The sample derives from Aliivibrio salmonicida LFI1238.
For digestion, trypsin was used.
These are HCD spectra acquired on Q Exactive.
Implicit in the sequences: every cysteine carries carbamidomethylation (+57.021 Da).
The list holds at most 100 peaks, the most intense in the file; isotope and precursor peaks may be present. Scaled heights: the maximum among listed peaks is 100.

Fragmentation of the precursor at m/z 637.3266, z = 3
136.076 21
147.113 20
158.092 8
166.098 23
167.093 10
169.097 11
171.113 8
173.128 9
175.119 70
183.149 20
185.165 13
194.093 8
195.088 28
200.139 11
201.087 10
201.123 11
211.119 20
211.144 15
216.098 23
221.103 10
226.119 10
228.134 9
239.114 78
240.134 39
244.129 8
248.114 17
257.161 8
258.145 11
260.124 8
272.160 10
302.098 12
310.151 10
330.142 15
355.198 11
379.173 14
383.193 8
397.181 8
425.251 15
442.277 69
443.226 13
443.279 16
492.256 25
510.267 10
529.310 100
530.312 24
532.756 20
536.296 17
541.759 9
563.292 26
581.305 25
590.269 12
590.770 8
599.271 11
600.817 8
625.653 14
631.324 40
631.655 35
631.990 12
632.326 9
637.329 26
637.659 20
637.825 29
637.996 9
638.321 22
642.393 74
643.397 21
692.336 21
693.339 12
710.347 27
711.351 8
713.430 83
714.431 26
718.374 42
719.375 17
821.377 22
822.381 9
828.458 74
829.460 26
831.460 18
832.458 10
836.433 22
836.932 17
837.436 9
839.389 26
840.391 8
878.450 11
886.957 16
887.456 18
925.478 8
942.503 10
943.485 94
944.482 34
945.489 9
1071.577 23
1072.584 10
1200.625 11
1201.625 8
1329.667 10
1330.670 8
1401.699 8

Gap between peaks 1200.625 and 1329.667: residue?
Taking the difference yields 129.042, in agreement with glutamate (E), residue mass 129.043.

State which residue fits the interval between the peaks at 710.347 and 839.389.
Here the gap is 129.042, a match for glutamate (E) with its residue mass of 129.043.

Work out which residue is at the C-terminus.
Arginine, symbol R.

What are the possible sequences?
HTASLAEEKN[Deamidated]DALSPAVR
Assignment confidence: firm
Other possibilities: n/a

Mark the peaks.
158.09 y1-NH3, 169.10 int PA, 171.11 int AV, 173.13 int SL-CO, 175.12 y1, 201.09 int AE, 201.12 int SL, 211.12 a2, 221.10 b2-H2O, 239.11 b2, 240.13 int EK-H2O, 244.13 int KN[Deamidated], 257.16 y2-NH3, 258.15 int EK, 260.12 int TAS, 272.16 int ASL, 302.10 int N[Deamidated]DA, 310.15 b3, 355.20 int SPAV, 379.17 b4-H2O, 397.18 b4, 425.25 y4-NH3, 442.28 y4, 443.28 y4 isotope, 492.26 b5-H2O, 510.27 b5, 529.31 y5, 530.31 y5 isotope, 532.76 b10-H2O^2+, 536.30 y10^2+, 541.76 b10^2+, 563.29 b6-H2O, 581.31 b6, 590.27 b11-H2O^2+, 590.77 b11-H2O^2+ isotope, 599.27 b11^2+, 600.82 y11^2+, 631.32 parent-H2O^3+, 631.66 parent-H2O^3+ isotope, 631.99 parent-H2O^3+ 2nd isotope, 632.33 parent-H2O^3+ 3rd isotope, 637.33 parent^3+, 637.66 parent^3+ isotope, 638.00 parent^3+ 2nd isotope, 642.39 y6, 643.40 y6 isotope, 692.34 b7-H2O, 693.34 b7-H2O isotope, 710.35 b7, 711.35 b7 isotope, 713.43 y7, 714.43 y7 isotope, 821.38 b8-H2O, 822.38 b8-H2O isotope, 828.46 y8, 829.46 y8 isotope, 836.43 y16^2+, 836.93 y16^2+ isotope, 837.44 y16^2+ 2nd isotope, 839.39 b8, 840.39 b8 isotope, 878.45 y17-NH3^2+, 886.96 y17^2+, 887.46 y17^2+ isotope, 925.48 y9-H2O, 943.49 y9, 944.48 y9 isotope, 945.49 y9 2nd isotope, 1071.58 y10, 1072.58 y10 isotope, 1200.63 y11, 1201.63 y11 isotope, 1329.67 y12, 1330.67 y12 isotope

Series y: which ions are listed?
y1, y4, y5, y6, y7, y8, y9, y10, y11, y12, y16 and y17.

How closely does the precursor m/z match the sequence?
With a calculated m/z of 637.3253, the error comes to +2.0 ppm.